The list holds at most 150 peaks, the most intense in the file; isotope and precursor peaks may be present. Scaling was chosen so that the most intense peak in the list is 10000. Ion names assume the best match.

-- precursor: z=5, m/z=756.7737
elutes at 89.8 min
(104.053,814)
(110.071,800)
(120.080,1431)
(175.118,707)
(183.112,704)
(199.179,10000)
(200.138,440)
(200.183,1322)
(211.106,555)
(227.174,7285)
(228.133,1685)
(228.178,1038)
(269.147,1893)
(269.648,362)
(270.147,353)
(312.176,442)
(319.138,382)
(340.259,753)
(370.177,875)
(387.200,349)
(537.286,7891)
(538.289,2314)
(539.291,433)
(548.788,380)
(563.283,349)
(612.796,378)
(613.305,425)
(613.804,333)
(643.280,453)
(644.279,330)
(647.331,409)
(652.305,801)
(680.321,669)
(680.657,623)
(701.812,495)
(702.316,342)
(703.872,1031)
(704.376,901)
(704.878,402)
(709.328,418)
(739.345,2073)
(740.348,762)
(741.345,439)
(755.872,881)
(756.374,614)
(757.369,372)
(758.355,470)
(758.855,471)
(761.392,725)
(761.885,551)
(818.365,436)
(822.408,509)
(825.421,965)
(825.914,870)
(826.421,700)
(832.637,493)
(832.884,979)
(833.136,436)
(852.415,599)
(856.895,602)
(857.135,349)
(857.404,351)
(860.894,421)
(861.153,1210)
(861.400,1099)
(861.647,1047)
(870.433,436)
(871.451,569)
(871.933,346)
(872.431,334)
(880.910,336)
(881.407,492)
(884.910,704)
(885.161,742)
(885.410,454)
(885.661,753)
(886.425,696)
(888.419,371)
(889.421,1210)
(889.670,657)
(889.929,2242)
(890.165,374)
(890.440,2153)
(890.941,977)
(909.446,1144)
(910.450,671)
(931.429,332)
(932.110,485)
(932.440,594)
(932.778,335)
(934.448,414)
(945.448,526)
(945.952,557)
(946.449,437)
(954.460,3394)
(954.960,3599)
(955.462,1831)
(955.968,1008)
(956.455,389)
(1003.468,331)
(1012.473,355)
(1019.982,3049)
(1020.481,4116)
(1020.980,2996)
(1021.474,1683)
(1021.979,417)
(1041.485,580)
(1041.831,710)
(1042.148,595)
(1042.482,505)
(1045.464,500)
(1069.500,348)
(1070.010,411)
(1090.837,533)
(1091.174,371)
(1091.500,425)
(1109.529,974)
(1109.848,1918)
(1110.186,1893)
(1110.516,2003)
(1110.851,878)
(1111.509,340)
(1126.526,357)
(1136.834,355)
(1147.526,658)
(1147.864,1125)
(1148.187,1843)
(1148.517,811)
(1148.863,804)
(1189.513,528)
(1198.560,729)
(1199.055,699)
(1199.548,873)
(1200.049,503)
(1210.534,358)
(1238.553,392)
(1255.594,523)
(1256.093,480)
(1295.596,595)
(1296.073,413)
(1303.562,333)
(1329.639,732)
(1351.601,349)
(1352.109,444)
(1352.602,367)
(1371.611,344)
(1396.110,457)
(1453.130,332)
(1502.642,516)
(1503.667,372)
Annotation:
- 175.118: y(1)
- 312.176: y(2)
- 537.286: y(4)
- 269.147: y(4)(2+)
- 652.305: y(5)
- 739.345: y(6)
- 370.177: y(6)(2+)
- 852.415: y(7)
- 909.446: y(8)
- 647.331: y(11)(2+)
- 703.872: y(12)(2+)
- 761.392: y(13)(2+)
- 825.421: y(14)(2+)
- 889.929: y(15)(2+)
- 954.460: y(16)(2+)
- 1019.982: y(17)(2+)
- 680.321: y(17)(3+)
- 1069.500: y(18)(2+)
- 1126.526: y(19)(2+)
- 1198.560: y(21)(2+)
- 1041.485: y(27)(3+)
- 1109.529: y(29)(3+)
- 1147.526: y(30)(3+)
- 227.174: b(2)
- 340.259: b(3)
- 871.451: b(16)(2+)
- 881.407: y(15)-NH3(2+)
- 945.448: y(16)-H2O(2+)
- 870.433: b(8)-H2O
- 199.179: a(2)
- 200.138: int(LN-CO)
- 228.133: int(LN)
- 319.138: int(NGF)
- 104.053: immonium M
- 110.071: immonium H
- 120.080: immonium F
- 200.183: a(2)+i
- 228.178: b(2)+i
- 269.648: y(4)(2+)+i
- 538.289: y(4)+i
- 539.291: y(4)+2i
- 680.657: y(17)(3+)+i
- 704.376: y(12)(2+)+i
- 704.878: y(12)(2+)+2i
- 740.348: y(6)+i
- 741.345: y(6)+2i
- 910.450: y(8)+i
- 945.952: y(16)-H2O(2+)+i
- 946.449: y(16)-H2O(2+)+2i
- 954.960: y(16)(2+)+i
- 955.462: y(16)(2+)+2i
- 955.968: y(16)(2+)+3i
- 1020.481: y(17)(2+)+i
- 1020.980: y(17)(2+)+2i
- 1021.474: y(17)(2+)+3i
- 1070.010: y(18)(2+)+i
- 1147.864: y(30)(3+)+i
- 1199.055: y(21)(2+)+i
- 1199.548: y(21)(2+)+2i
- 1200.049: y(21)(2+)+3i
Leading candidate: LLLNGFDDVHFLGSNVMEEQDLRDIGISDPQHR
ID confidence: near certain
Other contenders: -
PTMs: none
Molecular formula: C164H255N47O54S
Monoisotopic mass: 3778.8373 Da
Bonds covered: 21 of 32
Protein match: Ankyrin repeat and SAM domain-containing protein 1A (ANKS1A, Q92625)
Protein positions: 717-749
Taxon: Homo sapiens
Order not shown by the fragments: G5-F6, D7-L12, G13-S14, R23-I25, P30-Q31

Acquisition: The biological source of the sample is Homo sapiens. Sample details: extract: whole proteome; method: triplex SILAC (light/medium/heavy), basic reversed-phase fractionation, Q Exactive; silac mix: light lenalidomide 1 uM, medium lenalidomide 10 uM, heavy DMSO; fraction: 18. Peptides were produced with trypsin as the protease. MS/MS fragmentation: HCD.